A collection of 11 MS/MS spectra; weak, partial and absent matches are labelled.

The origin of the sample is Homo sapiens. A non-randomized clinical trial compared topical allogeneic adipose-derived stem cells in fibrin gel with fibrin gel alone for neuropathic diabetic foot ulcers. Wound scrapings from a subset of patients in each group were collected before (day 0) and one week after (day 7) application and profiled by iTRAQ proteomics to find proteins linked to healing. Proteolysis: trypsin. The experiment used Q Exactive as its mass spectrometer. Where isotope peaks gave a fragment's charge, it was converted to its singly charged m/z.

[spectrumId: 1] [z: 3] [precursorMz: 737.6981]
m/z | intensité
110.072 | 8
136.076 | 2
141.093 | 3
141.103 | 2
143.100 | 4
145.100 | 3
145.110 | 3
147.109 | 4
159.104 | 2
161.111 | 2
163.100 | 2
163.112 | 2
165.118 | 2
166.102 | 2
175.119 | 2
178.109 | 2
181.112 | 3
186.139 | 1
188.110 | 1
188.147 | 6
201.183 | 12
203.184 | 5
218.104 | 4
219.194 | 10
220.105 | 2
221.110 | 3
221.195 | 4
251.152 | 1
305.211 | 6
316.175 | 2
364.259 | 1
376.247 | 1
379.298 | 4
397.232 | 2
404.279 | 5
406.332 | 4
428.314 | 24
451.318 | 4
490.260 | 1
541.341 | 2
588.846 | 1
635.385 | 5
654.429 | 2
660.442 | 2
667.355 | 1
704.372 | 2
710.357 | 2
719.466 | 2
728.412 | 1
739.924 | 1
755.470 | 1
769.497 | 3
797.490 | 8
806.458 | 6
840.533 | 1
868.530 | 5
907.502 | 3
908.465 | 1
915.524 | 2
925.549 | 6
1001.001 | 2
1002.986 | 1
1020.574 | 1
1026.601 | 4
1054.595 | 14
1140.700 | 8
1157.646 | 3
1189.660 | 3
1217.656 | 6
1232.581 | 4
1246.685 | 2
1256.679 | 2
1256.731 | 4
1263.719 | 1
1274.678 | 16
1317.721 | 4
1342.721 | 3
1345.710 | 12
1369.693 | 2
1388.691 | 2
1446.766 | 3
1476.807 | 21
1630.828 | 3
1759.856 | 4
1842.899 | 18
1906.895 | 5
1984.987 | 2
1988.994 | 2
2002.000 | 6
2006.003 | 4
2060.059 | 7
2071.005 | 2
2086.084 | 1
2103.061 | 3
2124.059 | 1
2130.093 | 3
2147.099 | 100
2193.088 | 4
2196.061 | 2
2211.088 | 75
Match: (itraq8)-M(ox)ELERPGGNEITRGGSTS
Confidence: very low
Ion assignments: 2211.088 precursor | 305.211 intact tag | 1232.581 y13 | 1759.856 y17 | 1630.828 y16 | 1388.691 y14 | 915.524 b5-CH4SO | 1369.693 b10-CH4SO | 490.260 b5(2+)

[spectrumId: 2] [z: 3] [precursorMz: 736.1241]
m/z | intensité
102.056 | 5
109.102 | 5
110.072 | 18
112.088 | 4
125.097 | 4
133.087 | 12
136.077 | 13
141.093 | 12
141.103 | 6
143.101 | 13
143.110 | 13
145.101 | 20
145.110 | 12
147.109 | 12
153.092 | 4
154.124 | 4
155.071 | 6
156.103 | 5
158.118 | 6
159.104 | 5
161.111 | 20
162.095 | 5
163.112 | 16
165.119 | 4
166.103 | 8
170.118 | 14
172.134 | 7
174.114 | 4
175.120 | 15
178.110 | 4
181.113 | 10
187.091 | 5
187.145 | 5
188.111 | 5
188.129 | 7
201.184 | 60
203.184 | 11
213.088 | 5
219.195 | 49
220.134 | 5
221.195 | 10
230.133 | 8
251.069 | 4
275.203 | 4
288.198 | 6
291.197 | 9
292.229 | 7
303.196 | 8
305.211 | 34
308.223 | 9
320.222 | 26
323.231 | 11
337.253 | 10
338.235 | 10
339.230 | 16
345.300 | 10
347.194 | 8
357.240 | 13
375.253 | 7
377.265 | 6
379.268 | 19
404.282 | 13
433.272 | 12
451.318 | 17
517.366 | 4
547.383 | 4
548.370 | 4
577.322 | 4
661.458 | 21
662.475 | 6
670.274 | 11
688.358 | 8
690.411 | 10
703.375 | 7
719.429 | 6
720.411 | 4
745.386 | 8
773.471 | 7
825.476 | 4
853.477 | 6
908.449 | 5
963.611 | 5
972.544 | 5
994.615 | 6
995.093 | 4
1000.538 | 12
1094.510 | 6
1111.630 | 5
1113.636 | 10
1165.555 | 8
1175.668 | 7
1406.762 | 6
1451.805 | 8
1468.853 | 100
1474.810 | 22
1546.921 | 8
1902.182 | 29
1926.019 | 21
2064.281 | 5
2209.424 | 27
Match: (itraq8)-QSGLYFIK(itraq8)PLK(itraq8)
Confidence: high
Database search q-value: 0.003
Ion assignments: 305.211 intact tag | 661.458 y3 | 451.318 y1 | 136.077 imm. Y | 433.272 b1 | 1000.538 b6 | 1113.636 b7 | 690.411 b4 | 773.471 b8(2+) | 853.477 b5 | 972.544 a6 | 577.322 b3 | 825.476 a5 | 547.383 y4(2+)

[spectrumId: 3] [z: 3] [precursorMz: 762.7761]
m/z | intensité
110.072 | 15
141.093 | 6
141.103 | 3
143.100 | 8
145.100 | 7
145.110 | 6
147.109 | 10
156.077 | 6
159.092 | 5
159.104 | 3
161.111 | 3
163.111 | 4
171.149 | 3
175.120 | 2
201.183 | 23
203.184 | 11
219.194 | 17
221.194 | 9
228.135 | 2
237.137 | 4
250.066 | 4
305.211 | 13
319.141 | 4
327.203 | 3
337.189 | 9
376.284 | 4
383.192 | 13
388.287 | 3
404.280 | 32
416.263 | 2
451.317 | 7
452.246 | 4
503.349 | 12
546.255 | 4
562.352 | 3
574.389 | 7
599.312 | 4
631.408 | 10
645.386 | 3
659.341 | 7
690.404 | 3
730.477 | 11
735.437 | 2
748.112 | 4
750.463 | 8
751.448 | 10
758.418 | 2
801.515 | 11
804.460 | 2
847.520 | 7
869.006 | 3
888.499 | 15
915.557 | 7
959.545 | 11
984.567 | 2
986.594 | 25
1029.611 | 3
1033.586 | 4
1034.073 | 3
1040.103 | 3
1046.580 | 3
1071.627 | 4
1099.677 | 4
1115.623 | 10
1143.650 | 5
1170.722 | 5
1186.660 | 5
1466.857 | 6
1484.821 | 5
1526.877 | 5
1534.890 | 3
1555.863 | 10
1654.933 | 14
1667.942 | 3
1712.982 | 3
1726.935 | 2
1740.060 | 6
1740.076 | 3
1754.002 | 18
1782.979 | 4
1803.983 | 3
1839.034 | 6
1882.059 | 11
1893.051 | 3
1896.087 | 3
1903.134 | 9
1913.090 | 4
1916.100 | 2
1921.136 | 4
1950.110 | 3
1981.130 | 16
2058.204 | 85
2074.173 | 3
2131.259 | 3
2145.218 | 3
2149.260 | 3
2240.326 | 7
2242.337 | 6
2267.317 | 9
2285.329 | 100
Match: none found

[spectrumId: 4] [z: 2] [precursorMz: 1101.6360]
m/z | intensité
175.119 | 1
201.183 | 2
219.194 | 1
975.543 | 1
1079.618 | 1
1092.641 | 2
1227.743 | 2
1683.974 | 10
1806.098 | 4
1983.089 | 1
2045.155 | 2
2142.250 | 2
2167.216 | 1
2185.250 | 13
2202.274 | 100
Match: (itraq8)-VDNWRPAQPLK(itraq8)NR
Confidence: high
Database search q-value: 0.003
Ion assignments: 2202.274 precursor | 1683.974 y11 | 1227.743 y8 | 1092.641 precursor-H2O(2+) | 175.119 y1 | 975.543 b5

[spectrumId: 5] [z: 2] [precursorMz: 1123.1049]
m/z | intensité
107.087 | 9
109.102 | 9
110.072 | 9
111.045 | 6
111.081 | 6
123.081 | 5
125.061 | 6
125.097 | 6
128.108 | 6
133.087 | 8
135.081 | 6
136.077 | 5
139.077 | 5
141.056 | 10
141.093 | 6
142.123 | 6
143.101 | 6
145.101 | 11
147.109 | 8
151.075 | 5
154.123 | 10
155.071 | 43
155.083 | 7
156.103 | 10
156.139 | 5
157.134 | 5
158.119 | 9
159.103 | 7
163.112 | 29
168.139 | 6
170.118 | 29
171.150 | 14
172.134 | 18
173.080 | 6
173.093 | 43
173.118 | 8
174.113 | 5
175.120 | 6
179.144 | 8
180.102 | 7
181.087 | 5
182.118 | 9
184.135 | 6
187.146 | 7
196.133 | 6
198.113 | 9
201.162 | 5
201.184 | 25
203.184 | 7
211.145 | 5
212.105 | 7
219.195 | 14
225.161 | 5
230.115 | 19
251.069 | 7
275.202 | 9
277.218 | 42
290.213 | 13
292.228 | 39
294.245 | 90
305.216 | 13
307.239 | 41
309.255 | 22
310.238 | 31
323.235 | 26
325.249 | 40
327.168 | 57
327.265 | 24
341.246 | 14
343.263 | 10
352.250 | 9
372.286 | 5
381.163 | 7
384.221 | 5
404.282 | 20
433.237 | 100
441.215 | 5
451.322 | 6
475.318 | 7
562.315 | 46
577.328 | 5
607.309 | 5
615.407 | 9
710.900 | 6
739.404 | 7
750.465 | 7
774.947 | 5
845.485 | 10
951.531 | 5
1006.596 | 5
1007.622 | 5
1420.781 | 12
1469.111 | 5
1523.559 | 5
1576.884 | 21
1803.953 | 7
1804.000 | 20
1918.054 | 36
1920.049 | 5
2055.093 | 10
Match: unidentified

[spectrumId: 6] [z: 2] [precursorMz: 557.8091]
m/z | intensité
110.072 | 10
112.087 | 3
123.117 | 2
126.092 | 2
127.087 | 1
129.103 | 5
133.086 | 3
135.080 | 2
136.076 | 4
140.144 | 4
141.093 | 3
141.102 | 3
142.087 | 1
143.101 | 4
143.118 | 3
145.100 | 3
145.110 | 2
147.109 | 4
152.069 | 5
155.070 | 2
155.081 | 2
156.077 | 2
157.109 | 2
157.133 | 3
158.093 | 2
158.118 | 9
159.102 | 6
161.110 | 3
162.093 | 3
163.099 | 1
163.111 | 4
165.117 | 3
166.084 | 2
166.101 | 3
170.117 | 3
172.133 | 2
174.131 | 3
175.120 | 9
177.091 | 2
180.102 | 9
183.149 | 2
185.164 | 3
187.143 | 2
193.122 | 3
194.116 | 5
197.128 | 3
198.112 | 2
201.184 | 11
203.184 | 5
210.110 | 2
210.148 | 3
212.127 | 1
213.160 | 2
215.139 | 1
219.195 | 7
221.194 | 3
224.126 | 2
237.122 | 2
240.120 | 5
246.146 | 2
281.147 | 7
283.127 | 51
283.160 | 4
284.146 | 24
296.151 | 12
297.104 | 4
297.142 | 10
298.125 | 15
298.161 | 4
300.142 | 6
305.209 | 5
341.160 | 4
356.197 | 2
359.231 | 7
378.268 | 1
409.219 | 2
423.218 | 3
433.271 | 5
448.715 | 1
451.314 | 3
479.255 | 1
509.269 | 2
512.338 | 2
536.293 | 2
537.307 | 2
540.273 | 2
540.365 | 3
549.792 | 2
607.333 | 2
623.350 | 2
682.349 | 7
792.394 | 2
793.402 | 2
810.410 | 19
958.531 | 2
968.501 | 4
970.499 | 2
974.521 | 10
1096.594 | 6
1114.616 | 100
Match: (itraq8)-QSSVSFR
Confidence: low
Ion assignments: 1114.616 precursor | 175.120 y1 | 682.349 y6 | 305.209 intact tag | 433.271 b1 | 298.161 y5(2+) | 112.087 imm. R-NH3 | 409.219 y3 | 158.093 y1-NH3 | 157.109 y1-H2O | 607.333 b3

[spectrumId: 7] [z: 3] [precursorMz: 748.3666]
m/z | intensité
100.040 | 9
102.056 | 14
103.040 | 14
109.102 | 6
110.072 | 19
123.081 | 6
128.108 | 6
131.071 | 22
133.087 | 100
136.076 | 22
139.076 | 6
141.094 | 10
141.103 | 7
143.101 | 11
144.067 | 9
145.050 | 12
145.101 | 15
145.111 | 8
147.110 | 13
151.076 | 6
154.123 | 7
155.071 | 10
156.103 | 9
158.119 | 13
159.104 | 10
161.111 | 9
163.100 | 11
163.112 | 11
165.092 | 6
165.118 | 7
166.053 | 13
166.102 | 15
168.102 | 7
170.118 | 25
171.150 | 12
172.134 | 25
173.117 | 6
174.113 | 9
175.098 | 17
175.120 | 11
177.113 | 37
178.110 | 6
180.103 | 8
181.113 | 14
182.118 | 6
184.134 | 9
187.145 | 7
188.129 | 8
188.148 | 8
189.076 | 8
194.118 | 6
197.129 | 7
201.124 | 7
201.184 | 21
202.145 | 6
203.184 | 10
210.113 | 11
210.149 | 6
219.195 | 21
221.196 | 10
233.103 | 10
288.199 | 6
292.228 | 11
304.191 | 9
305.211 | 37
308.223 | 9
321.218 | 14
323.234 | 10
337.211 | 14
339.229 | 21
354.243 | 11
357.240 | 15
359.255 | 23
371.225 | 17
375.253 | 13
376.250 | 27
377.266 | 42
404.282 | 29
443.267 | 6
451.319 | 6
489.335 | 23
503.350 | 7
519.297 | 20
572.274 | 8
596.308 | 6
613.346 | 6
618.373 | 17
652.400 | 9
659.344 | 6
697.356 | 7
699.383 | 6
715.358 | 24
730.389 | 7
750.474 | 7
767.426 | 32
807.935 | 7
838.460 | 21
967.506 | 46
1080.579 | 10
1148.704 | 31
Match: (itraq8)-ALYDAELSQM(ox)QTHISDT
Confidence: very high
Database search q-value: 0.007
Ion assignments: 967.506 b6 | 305.211 intact tag | 767.426 b4 | 376.250 b1 | 489.335 b2 | 136.076 imm. Y | 838.460 b5 | 110.072 imm. H | 102.056 y1-H2O | 1080.579 b7 | 652.400 b3 | 572.274 y5

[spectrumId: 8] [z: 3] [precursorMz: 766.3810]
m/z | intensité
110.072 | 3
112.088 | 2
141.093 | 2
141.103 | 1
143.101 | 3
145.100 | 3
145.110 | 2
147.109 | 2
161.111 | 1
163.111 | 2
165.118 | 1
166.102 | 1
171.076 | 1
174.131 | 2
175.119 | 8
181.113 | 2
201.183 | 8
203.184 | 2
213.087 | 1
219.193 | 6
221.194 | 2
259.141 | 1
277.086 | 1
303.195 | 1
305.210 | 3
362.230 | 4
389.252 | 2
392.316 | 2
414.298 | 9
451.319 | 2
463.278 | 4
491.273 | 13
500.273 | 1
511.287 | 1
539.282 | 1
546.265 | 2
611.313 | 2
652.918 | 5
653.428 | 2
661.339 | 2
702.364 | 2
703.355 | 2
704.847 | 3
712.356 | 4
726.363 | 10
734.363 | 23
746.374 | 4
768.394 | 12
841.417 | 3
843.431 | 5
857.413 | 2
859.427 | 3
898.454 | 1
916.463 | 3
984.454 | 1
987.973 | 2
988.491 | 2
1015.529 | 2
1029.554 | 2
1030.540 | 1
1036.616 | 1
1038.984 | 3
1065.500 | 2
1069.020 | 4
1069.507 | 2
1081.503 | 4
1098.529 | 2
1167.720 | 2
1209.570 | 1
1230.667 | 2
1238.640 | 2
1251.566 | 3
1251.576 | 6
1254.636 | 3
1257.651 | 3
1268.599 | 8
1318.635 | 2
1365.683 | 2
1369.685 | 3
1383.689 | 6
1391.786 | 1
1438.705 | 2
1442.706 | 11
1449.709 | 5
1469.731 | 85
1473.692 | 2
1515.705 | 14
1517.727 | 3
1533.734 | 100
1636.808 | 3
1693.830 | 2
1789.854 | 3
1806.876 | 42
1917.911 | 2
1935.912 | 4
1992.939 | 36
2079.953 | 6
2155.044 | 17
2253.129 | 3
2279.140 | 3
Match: (itraq8)-GEP(ox)GPTGLP(ox)GPP(ox)GERGGP(ox)GSR
Confidence: moderate
Ion assignments: 1806.876 y19 | 491.273 b2 | 175.119 y1 | 1268.599 y13 | 1251.576 y13-NH3 | 463.278 a2 | 362.230 b1 | 1935.912 y20 | 1081.503 y11-NH3 | 916.463 b7 | 1636.808 y17 | 305.210 intact tag | 1789.854 y19-NH3 | 1693.830 y18 | 702.364 y7 | 1029.554 b8 | 661.339 b4 | 1438.705 y15 | 1917.911 y20-H2O | 1098.529 y11 | 546.265 y6 | 112.088 imm. R-NH3 | 898.454 b7-H2O | 984.454 y10-NH3

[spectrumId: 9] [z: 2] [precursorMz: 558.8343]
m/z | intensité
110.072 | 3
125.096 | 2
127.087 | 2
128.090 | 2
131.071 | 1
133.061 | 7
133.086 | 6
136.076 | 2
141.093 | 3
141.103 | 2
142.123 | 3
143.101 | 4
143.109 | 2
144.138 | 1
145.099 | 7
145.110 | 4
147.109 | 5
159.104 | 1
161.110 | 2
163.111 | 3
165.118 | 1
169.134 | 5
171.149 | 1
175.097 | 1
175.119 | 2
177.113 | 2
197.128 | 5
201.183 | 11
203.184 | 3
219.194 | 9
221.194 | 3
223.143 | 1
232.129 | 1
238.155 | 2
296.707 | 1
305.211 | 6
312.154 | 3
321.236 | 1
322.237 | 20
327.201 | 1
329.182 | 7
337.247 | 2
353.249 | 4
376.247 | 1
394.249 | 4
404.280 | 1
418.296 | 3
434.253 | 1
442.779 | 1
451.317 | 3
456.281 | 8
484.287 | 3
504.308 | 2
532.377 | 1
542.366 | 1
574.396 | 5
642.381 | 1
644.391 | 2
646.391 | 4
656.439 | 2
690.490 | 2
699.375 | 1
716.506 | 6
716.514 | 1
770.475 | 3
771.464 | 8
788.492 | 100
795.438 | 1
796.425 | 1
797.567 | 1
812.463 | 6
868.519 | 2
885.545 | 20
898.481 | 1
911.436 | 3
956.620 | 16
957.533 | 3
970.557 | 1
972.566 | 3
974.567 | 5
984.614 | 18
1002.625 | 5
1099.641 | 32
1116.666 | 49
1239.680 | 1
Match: (itraq8)-LRVDPVN
Confidence: high
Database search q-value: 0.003
Ion assignments: 788.492 b4 | 1116.666 precursor | 885.545 b5 | 984.614 b6 | 956.620 a6 | 771.464 b4-NH3 | 329.182 y3 | 133.061 y1 | 305.211 intact tag | 574.396 b2 | 770.475 b4-H2O | 418.296 b1 | 312.154 y3-NH3 | 868.519 b5-NH3 | 656.439 b3-NH3 | 232.129 y2 | 699.375 y6

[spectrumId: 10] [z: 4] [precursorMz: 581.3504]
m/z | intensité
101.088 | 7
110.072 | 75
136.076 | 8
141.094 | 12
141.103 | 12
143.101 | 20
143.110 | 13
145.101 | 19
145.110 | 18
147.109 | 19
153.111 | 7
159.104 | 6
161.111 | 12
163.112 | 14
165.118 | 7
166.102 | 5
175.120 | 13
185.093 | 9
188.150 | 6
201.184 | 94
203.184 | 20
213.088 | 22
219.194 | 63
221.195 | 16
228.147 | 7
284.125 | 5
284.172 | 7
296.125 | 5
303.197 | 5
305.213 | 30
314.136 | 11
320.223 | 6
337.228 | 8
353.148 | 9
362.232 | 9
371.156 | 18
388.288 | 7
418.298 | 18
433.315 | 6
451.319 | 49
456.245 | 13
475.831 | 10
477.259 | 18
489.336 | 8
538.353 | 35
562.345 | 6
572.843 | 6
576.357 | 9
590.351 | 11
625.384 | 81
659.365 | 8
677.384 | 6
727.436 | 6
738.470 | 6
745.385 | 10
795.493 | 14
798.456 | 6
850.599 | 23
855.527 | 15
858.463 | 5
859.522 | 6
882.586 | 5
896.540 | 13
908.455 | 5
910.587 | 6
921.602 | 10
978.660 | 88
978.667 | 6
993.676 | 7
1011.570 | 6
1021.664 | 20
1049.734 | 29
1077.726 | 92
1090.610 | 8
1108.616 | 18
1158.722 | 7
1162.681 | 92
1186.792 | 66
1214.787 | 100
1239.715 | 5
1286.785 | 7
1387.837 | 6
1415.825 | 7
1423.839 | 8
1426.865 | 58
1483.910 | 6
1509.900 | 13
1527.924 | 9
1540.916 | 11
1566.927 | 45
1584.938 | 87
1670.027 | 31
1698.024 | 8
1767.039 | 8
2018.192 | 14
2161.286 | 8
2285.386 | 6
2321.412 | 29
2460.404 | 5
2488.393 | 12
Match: (itraq8)-LK(itraq8)QVHPDTGISSK(itraq8)
Confidence: very high
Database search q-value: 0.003
Ion assignments: 1214.787 b5 | 1077.726 b4 | 978.660 b3 | 1584.938 b9 | 625.384 y3 | 110.072 imm. H | 1186.792 a5 | 1426.865 b7 | 451.319 y1 | 1566.927 b9-H2O | 538.353 y2 | 1670.027 a10 | 305.213 intact tag | 1049.734 a4 | 850.599 b2 | 213.088 int(PD) | 418.298 b1 | 371.156 int(PDTG) | 1108.616 y8 | 795.493 y5 | 896.540 y6 | 1509.900 b8-H2O | 314.136 int(PDT) | 185.093 int(PD-CO) | 1527.924 b8 | 1767.039 b11-H2O | 1698.024 b10 | 1090.610 y8-H2O | 738.470 y4 | 1011.570 y7 | 296.125 int(PDT-H2O)

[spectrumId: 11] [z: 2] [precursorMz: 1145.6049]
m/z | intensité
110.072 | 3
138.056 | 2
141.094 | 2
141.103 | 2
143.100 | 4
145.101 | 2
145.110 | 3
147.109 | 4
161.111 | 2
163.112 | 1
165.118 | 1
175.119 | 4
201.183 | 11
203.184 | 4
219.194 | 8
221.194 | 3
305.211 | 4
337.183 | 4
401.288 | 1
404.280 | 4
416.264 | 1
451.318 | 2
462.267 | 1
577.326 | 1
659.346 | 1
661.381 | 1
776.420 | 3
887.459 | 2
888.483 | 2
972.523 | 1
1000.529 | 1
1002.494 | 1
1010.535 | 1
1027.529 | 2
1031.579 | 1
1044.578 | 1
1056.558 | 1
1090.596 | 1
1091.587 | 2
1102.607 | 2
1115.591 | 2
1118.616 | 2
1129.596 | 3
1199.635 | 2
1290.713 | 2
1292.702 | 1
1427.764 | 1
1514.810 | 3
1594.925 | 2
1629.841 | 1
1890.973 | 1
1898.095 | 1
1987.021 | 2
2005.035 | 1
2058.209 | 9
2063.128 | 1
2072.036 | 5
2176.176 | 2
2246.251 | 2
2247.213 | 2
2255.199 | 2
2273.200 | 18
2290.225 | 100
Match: NNK(itraq8)DSHSLTTNIMEILR
Confidence: high
Ion assignments: 2290.225 precursor | 175.119 y1 | 305.211 intact tag | 776.420 b4 | 1514.810 y13 | 110.072 imm. H | 1290.713 y11 | 2176.176 y16 | 888.483 y7 | 1427.764 y12 | 401.288 y3 | 1090.596 y9 | 661.381 b3 | 972.523 y8-NH3 | 1629.841 b12 | 1031.579 y15(2+) | 1000.529 b6